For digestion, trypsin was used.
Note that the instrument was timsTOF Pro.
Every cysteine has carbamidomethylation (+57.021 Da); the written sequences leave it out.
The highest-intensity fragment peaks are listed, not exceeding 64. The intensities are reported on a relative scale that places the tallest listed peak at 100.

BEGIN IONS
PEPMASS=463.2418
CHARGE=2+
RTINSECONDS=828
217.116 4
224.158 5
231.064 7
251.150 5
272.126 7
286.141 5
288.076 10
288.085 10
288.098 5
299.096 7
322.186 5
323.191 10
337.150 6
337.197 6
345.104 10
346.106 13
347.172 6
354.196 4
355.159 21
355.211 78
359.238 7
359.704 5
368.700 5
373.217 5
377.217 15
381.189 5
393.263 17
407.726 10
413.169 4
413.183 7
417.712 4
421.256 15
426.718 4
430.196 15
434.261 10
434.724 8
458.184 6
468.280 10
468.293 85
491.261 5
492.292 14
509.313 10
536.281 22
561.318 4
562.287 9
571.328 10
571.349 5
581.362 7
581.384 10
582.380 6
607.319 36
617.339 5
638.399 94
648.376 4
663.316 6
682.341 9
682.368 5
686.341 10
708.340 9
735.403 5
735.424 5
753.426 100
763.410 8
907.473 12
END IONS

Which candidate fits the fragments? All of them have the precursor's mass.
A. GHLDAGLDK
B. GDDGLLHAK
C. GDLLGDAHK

Candidate B. The b and y ion matches total 1 for A, 11 for B and 5 for C.

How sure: 99%
What each peak is:
y3 +HAK	355.211
y4 +L	468.293
y5 +L	581.384
y6 +G	638.399
y7 +D	753.426
y7²⁺	377.217
y8²⁺ +D	434.724
b3 +GDD	288.085
b4 +G	345.104
b5 +L	458.184
b7 +LH	708.340
y3-H2O	337.197
y7-H2O	735.424
y7-NH3²⁺	368.700
b8-H2O²⁺	381.189
a5	430.196
internal-DD	231.064
internal-LH	251.150
internal-DGL	286.141
internal-LHA	322.186
internal-GLLH	421.256